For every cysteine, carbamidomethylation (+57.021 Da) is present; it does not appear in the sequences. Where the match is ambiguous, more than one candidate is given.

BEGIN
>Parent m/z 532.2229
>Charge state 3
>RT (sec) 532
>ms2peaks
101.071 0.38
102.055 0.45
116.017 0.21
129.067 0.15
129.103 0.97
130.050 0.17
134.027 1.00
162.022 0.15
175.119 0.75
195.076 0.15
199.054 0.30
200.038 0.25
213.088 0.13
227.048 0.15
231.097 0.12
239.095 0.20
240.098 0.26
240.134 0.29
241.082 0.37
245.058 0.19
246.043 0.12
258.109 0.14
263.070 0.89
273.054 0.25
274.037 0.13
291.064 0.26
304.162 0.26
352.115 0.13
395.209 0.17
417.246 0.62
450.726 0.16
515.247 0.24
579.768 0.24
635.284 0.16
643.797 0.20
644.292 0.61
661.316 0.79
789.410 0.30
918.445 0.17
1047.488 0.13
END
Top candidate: CEQ(deam)EEEKEDLER
Probability: 0.98
Mods: deamidation on Q3 | Molecular formula: C62H99N17O30S | Theoretical neutral mass: 1593.6464 Da | Error: +0.3 ppm | Share of listed intensity explained: 39% | Protein's organism: Homo sapiens | Measured neutral mass: 1593.647 Da | Stretches of unproven order: C1-E4, E8-D9
Fragment matches:
y5	661.316
y1	175.119
y3	417.246
y5-17	644.292
E immonium	102.055
y6	789.410
y2	304.162
y9-18(2+)	579.768
y4-17	515.247
y6(2+)	395.209
y7	918.445
y7-18(2+)	450.726
y8	1047.488

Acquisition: The biological source of the sample is Homo sapiens. Experimental condition: run type: fraction series; material: post-mortem brain tissue; clinical group: dementia; fraction: ERLIC fraction 19. The peptides come from proteins digested with trypsin. Note that fragmentation was by HCD.